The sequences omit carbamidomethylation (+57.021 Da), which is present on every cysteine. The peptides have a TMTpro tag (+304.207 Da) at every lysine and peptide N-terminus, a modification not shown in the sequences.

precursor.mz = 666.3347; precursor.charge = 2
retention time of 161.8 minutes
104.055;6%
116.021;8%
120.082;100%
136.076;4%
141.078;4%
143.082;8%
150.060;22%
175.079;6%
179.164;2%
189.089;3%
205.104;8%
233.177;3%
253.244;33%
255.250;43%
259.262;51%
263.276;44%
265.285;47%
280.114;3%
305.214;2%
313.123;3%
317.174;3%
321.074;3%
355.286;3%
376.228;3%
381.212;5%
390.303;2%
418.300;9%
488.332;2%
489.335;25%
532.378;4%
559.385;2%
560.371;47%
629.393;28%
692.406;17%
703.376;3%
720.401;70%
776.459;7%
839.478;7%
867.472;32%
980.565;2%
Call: LAACFLDSM
Confidence: almost certain, 99%
PTMs: only the fixed ones
Chemical formula: C52[13C]7H95N11[15N]2O17S2
Intensity explained: 53%
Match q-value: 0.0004
Termini: one end was not made by the enzyme
Fragment ions:
104.055;6% immonium M
116.021;8% n/a
120.082;100% immonium F
136.076;4% n/a
141.078;4% n/a
143.082;8% int. AA
150.060;22% y1
175.079;6% n/a
179.164;2% n/a
189.089;3% n/a
205.104;8% n/a
233.177;3% n/a
253.244;33% n/a
255.250;43% n/a
259.262;51% n/a
263.276;44% n/a
265.285;47% n/a
280.114;3% n/a
305.214;2% intact tag
313.123;3% n/a
317.174;3% n/a
321.074;3% n/a
355.286;3% n/a
376.228;3% n/a
381.212;5% n/a
390.303;2% a1
418.300;9% b1
488.332;2% n/a
489.335;25% b2
532.378;4% a3
559.385;2% n/a
560.371;47% b3
629.393;28% n/a
692.406;17% a4
703.376;3% n/a
720.401;70% b4
776.459;7% n/a
839.478;7% a5
867.472;32% b5
980.565;2% b6

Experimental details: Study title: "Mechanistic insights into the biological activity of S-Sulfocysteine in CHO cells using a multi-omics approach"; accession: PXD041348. Biological source: Cricetulus griseus. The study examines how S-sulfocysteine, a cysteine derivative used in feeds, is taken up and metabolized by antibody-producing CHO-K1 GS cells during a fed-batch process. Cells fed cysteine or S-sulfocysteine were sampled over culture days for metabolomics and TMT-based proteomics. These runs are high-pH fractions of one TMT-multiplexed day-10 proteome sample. Sample conditions: run type: fraction series; strain: CHO-K1 GS; material: cells; extract: tryptic peptides, high pH reversed-phase fraction; fraction: fraction 3. The enzyme used for digestion was trypsin. Acquisition instrument: timsTOF Pro.